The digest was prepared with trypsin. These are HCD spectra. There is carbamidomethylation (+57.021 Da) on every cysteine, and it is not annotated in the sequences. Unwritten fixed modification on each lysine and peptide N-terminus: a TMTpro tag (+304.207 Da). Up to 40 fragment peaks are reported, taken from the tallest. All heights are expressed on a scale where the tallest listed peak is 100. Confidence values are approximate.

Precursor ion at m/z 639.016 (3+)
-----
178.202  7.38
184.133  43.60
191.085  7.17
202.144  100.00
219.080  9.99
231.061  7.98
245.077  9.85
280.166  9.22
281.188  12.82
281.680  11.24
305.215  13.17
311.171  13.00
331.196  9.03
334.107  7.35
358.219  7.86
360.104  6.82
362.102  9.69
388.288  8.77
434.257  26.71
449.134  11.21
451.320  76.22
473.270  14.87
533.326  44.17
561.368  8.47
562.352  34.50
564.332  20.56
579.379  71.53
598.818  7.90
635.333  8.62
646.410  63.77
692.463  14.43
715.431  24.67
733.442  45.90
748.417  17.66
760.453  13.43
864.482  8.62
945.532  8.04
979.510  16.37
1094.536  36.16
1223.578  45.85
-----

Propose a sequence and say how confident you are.
EVLSMDDEIQK
How sure: very high, 99%

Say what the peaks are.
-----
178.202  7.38 unknown
184.133  43.60 unknown
191.085  7.17 int SM-CO
202.144  100.00 unknown
219.080  9.99 int SM
231.061  7.98 int DD
245.077  9.85 int DE
280.166  9.22 unknown
281.188  12.82 unknown
281.680  11.24 y2-NH3 2+
305.215  13.17 whole tag
311.171  13.00 unknown
331.196  9.03 unknown
334.107  7.35 int SMD
358.219  7.86 unknown
360.104  6.82 int DDE
362.102  9.69 int MDD
388.288  8.77 unknown
434.257  26.71 b1
449.134  11.21 int SMDD
451.320  76.22 y1
473.270  14.87 unknown
533.326  44.17 b2
561.368  8.47 y2-H2O
562.352  34.50 y2-NH3
564.332  20.56 unknown
579.379  71.53 y2
598.818  7.90 unknown
635.333  8.62 unknown
646.410  63.77 b3
692.463  14.43 y3
715.431  24.67 b4-H2O
733.442  45.90 b4
748.417  17.66 unknown
760.453  13.43 unknown
864.482  8.62 b5
945.532  8.04 unknown
979.510  16.37 b6
1094.536  36.16 b7
1223.578  45.85 b8
-----

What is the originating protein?
Glutamine--fructose-6-phosphate aminotransferase [isomerizing] 1 (Gfpt1, P47856), residues 535 to 545.